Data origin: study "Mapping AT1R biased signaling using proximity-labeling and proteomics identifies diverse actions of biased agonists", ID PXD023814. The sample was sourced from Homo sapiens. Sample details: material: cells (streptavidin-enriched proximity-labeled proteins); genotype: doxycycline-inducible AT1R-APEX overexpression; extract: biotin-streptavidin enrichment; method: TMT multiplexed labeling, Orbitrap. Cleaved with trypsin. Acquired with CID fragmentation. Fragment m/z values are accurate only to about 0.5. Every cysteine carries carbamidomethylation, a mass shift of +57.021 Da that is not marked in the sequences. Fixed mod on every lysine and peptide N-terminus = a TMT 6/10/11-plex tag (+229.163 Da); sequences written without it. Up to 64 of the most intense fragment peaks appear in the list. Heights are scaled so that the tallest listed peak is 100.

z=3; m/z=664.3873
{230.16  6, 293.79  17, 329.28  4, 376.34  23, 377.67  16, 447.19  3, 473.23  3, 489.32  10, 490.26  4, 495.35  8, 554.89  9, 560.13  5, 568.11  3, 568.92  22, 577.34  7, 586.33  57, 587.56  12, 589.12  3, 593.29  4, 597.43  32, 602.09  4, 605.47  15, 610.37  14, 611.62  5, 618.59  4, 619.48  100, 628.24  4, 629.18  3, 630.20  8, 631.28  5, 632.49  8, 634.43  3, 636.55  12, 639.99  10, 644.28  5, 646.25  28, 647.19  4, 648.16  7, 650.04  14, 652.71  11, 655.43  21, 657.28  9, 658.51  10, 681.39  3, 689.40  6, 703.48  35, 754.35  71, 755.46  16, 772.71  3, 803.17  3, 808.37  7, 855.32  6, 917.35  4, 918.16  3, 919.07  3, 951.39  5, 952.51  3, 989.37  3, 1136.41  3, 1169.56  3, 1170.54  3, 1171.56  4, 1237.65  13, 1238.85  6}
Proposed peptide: RPTGSFNFTPAPLK (confidence 99%)
Molecular formula: C87[13C]8H149N21[15N]2O23
Monoisotopic mass: 1990.1406 Da
Share of listed intensity explained: 59%
Cleavages seen: 8 of 13
Marked peaks: 619.48 b9 2+; 754.35 y5; 586.33 y3; 703.48 b11 2+; 376.34 y1; 568.92 b8 2+; 293.79 y3 2+; 755.46 y5 13C; 377.67 y5 2+; 610.37 b9-H2O 2+; 1237.65 b9; 489.32 y2; 658.51 prec-H2O 3+; 657.28 y4; 632.49 y9 2+; 495.35 b7 2+; 808.37 b13 2+; 490.26 y2 13C; 329.28 y4 2+; 1136.41 b8; 989.37 b7